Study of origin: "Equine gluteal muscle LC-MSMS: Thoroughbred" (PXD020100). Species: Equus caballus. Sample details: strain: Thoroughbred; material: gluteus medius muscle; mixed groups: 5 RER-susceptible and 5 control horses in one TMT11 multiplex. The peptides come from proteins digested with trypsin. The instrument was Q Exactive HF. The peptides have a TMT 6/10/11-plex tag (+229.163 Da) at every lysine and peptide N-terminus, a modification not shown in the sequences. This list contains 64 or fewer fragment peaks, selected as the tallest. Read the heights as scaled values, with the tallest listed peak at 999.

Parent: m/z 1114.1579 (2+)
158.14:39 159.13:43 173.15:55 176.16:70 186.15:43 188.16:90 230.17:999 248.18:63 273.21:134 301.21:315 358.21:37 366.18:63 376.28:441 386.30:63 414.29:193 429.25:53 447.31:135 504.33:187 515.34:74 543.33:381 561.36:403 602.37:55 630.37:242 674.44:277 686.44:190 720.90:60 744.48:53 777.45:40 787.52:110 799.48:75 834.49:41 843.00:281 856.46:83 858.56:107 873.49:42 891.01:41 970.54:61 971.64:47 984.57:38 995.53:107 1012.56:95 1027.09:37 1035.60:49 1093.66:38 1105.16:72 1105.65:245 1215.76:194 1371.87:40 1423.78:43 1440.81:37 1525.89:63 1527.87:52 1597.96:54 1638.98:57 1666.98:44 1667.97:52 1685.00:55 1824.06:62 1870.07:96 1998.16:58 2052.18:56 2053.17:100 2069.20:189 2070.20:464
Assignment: ALESPERPFLAILGGAK
How sure: firm, 99%
PTMs: only the fixed ones; Formula: C97[13C]8H173N23[15N]2O27; Monoisotopic mass: 2226.3142 Da; Mass error: -5.8 ppm; Intensity explained: 77%; Backbone bonds with an ion: 14 of 16; Neutral mass: 2226.301 Da; Order not shown by the fragments: P5-E6, P8-F9
Ion assignments:
- 230.17: cleaved tag
- 273.21: a1
- 301.21: b1
- 358.21: int. PFL
- 376.28: y1
- 386.30: a2
- 414.29: b2
- 429.25: int. PFLA
- 447.31: y2
- 504.33: y3
- 515.34: a3
- 543.33: b3
- 561.36: y4
- 602.37: a4
- 630.37: b4
- 674.44: y5
- 686.44: y11++
- 720.90: b11++
- 777.45: b12++
- 787.52: y6
- 799.48: y13++
- 834.49: y14-NH3++
- 843.00: y14++
- 856.46: b6
- 858.56: y7
- 891.01: b15++
- 971.64: y8
- 984.57: a7
- 995.53: b7-NH3
- 1012.56: b7
- 1105.16: parent-H2O++
- 1105.65: parent-NH3++
- 1215.76: y10
- 1371.87: y11
- 1423.78: b11-NH3
- 1440.81: b11
- 1597.96: y13
- 1638.98: a13
- 1666.98: b13
- 1667.97: y14-NH3
- 1685.00: y14